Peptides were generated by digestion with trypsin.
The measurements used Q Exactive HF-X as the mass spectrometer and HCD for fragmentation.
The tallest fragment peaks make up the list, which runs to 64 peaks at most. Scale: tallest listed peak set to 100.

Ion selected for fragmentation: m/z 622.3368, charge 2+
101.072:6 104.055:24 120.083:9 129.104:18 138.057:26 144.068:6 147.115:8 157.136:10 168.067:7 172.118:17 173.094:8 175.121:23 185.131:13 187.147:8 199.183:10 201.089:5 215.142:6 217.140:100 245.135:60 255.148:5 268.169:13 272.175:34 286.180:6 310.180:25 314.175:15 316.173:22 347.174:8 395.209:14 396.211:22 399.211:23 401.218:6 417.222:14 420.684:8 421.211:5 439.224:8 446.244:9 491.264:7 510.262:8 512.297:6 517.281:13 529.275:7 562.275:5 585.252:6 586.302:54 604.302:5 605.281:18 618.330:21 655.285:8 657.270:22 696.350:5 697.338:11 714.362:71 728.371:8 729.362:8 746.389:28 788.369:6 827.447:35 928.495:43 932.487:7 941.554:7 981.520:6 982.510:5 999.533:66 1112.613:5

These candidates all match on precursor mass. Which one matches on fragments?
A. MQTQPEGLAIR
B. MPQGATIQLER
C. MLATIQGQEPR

MLATIQGQEPR, choice C.

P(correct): 99%
Matched peaks:
- immonium Q, 101.072
- immonium M, 104.055
- LA-CO internal, 157.136
- AT internal, 173.094
- y1, 175.121
- LA internal, 185.131
- TI-CO internal, 187.147
- TI internal, 215.142
- a2, 217.140
- b2, 245.135
- y2-NH3, 255.148
- LAT-H2O internal, 268.169
- y2, 272.175
- LAT internal, 286.180
- b3, 316.173
- b4-H2O, 399.211
- y3, 401.218
- b4, 417.222
- y9-H2O++, 491.264
- b5-H2O, 512.297
- y4, 529.275
- y5, 586.302
- y6-H2O, 696.350
- y6-NH3, 697.338
- y6, 714.362
- y7, 827.447
- y8, 928.495
- y9-H2O, 981.520
- y9-NH3, 982.510
- y9, 999.533
- y10, 1112.613